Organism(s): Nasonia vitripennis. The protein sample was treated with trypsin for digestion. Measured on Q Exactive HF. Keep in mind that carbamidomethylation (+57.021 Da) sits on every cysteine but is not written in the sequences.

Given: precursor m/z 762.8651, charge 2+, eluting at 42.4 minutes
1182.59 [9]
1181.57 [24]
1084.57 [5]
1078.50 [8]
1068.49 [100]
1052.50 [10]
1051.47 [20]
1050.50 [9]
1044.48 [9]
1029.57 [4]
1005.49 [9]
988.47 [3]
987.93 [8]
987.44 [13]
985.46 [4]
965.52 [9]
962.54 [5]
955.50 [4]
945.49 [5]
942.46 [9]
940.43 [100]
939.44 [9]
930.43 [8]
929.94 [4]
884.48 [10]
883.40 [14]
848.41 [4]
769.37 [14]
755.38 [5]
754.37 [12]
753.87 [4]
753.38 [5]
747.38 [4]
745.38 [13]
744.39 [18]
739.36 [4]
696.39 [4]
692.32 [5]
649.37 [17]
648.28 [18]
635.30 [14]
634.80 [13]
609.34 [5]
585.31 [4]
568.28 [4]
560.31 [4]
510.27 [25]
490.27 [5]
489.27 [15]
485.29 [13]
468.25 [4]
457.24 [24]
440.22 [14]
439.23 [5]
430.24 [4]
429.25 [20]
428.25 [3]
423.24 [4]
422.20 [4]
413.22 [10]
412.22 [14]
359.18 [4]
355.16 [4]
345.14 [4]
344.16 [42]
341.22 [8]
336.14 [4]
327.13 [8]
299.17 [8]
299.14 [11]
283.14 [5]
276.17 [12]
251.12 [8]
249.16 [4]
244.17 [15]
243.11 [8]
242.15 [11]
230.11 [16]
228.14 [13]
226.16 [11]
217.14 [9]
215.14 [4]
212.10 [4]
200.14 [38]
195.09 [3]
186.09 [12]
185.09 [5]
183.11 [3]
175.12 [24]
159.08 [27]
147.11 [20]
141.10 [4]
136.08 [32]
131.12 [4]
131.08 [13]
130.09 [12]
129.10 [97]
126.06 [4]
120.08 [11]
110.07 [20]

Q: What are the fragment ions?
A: y1 +R 175.12; y2 +T 276.17; y3 +F 423.24; y4 +S 510.27; y5 +V 609.34; y6 +C 769.37; y7 +N 883.40; y8 +G 940.43; y9 +Q 1068.49; y10 +I 1181.57; b2 +TG 159.08; b3 +A 230.11; b4 +N 344.16; b5 +I 457.24; b6 +Q 585.31; y9-NH3 1051.47; b3-H2O 212.10; b4-NH3 327.13; b5-H2O 439.23; b5-NH3 440.22; a2 131.08; a5 429.25; p-H2O++ 753.87; int(AN) 186.09; int(NI-CO) 200.14; int(NI) 228.14; int(IQ) 242.15; int(GAN) 243.11; F immonium 120.08

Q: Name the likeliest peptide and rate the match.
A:
1) TGANIQGNCVSFTR (0.99)

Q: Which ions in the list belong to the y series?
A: y1, y2, y3, y4, y5, y6, y7, y8, y9 and y10.

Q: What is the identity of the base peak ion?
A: Assignment for m/z 1068.49: y9, i.e. the last 9 residues (QGNCVSFTR), charge 1+.